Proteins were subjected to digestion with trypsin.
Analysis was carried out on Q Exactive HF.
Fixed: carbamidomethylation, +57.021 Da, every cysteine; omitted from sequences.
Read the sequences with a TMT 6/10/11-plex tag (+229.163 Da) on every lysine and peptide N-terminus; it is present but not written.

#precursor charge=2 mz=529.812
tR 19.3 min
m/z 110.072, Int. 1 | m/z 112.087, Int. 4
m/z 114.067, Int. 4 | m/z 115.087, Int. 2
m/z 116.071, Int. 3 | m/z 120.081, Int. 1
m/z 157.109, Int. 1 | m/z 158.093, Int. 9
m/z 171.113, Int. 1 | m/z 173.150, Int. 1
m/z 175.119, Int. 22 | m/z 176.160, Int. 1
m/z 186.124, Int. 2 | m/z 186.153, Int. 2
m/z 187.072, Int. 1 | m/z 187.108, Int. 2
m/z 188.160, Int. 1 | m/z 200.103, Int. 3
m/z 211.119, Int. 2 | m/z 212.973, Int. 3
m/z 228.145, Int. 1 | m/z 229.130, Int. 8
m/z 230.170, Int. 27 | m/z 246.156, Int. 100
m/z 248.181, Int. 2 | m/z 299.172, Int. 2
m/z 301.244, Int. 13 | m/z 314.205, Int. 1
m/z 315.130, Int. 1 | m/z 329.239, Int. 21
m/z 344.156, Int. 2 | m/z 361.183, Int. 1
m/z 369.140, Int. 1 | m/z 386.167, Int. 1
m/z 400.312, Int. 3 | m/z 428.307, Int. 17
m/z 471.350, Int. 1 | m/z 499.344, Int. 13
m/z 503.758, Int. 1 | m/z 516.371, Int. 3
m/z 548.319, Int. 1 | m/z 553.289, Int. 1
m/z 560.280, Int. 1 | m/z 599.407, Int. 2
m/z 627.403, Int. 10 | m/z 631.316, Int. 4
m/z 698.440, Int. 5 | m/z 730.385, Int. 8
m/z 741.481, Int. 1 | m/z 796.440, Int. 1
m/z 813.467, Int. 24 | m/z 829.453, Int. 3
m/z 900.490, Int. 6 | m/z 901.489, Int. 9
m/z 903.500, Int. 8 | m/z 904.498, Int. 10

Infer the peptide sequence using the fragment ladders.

The precursor appears at m/z 529.812 with charge 2+; its neutral mass is 1057.609 Da.

y ladder, starting at 19.018 for water plus a proton, read from the C-terminus:
y1 175.119: +156.101 = R
y2 246.156: +71.037 = A
y3 361.183: +115.027 = D
y5 560.280: +199.097 = a gap that could be A + Q
y6 631.316: +71.036 = A
y7 730.385: +99.069 = V
MH+ minus the last y ion: 328.23 = V with the terminal +229.16

With a proton (1.007) as the starting point, the b ladder from the N-terminus reads:
b1 329.239: +328.232 = V with the terminal +229.16
b2 428.307: +99.068 = V
b3 499.344: +71.037 = A
b4 627.403: +128.059 = Q
b5 698.440: +71.037 = A
b6 813.467: +115.027 = D
MH+ less water exceeds the last b ion by 227.14, corresponding to a gap that could be A + R, or L/I + N, or Q + V

Answer: the peptide is VVAQADAR, with calculated mass 1057.608 Da.

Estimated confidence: near certain, 99%
Peak labels: y1 175.119, y2 246.156, y3 361.183, y5 560.280, y6 631.316, y7 730.385, b1 329.239, b2 428.307, b3 499.344, b4 627.403, b5 698.440, b6 813.467, y1-18 157.109, y1-17 158.093, y2-18 228.145, y2-17 229.130, y3-17 344.156, b6-17 796.440, a1 301.244, a2 400.312, a3 471.350, a4 599.407, internal VA 171.113, internal AD 187.072, internal AQ 200.103, internal VAQ 299.172, internal QAD 315.130, internal AQAD 386.167, immonium R-17 112.087, intact tag 230.170